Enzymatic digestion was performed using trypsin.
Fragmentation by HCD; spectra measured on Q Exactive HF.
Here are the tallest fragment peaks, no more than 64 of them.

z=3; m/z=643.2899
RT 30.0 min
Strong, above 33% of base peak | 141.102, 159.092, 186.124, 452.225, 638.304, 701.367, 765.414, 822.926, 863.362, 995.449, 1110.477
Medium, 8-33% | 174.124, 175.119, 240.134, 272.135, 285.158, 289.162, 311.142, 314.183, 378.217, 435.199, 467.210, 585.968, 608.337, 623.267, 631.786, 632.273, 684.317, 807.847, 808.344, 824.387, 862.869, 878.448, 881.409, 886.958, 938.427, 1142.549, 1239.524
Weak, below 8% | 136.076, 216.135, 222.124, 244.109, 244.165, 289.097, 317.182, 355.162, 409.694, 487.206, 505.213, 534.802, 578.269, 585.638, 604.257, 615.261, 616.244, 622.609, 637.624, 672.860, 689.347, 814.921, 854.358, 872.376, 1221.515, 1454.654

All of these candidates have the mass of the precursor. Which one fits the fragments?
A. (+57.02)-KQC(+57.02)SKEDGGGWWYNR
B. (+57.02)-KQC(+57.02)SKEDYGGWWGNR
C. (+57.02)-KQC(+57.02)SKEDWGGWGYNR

A, (+57.02)-KQC(+57.02)SKEDGGGWWYNR.

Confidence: highly likely
What each peak is: 136.076 = immonium Y, 159.092 = immonium W, 175.119 = y1, 186.124 = b1, 216.135 = int. SK, 244.109 = int. GW, 272.135 = y2-NH3, 289.097 = int. QC(+57.02), 289.162 = y2, 311.142 = y4-NH3(2+), 314.183 = b2, 409.694 = b6(2+), 435.199 = y3-NH3, 452.225 = y3, 467.210 = b7(2+), 487.206 = b8-NH3(2+), 638.304 = y4, 684.317 = y11(2+), 689.347 = b5, 807.847 = y13(2+), 808.344 = y13(2+) isotope, 824.387 = y5, 862.869 = y14-H2O(2+), 863.362 = y14-NH3(2+), 881.409 = y6, 938.427 = y7, 995.449 = y8, 1110.477 = y9, 1221.515 = y10-H2O, 1239.524 = y10, 1454.654 = y12